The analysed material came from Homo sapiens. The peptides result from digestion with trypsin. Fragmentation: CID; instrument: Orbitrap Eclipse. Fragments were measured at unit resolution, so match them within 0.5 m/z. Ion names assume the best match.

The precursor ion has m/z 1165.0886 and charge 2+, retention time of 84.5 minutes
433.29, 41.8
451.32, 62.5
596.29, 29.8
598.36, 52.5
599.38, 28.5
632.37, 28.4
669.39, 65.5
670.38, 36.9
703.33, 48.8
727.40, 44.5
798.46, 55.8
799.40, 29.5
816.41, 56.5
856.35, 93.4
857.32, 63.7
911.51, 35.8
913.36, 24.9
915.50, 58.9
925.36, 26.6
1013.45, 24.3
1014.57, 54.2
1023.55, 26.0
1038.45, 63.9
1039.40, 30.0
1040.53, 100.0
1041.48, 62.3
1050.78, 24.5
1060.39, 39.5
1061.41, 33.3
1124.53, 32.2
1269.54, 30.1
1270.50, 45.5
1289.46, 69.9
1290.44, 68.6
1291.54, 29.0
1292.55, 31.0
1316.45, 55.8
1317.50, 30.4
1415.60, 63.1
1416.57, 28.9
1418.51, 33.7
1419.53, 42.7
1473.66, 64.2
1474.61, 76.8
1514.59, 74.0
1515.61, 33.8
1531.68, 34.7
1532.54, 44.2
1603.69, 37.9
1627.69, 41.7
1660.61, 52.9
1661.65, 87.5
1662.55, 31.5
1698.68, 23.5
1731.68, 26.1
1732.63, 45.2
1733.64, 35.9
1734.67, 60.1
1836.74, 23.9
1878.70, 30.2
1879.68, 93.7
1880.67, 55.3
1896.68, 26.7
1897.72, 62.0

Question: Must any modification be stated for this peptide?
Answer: Modified: yes (a TMTpro tag on the N-terminus and a TMTpro tag on K14).

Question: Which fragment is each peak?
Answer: y6 1040.53 | b4 856.35 | b8 1289.46 | b8 13C 1290.44 | y3 669.39 | y10 1473.66 | b4 13C 857.32 | y1 451.32 | y6 13C 1041.48 | y4 798.46 | b11 1660.61 | y2 598.36 | b3 727.40 | b1 or y1-H2O 433.29 | b6 1060.39 | y3 13C 670.38 | y5 911.51 | b10 1531.68 | b9 1418.51 | b6 13C 1061.41 | b13 1878.70 | y8 1269.54 | b2 596.29 | y4 13C 799.40 | y13 1896.68 | b12 1731.68 | y6-NH3 1023.55 | b5 913.36

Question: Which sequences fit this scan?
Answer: (tmtpro)-QYMEGFNDELEAFK(tmtpro) (firm, 99%)

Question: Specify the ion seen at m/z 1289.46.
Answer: The peak at m/z 1289.46 comes from b8, that is, the first 8 residues (QYMEGFND), charge 1+.

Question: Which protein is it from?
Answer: Hsp90 co-chaperone Cdc37 (CDC37, Q16543), residues 247 to 260.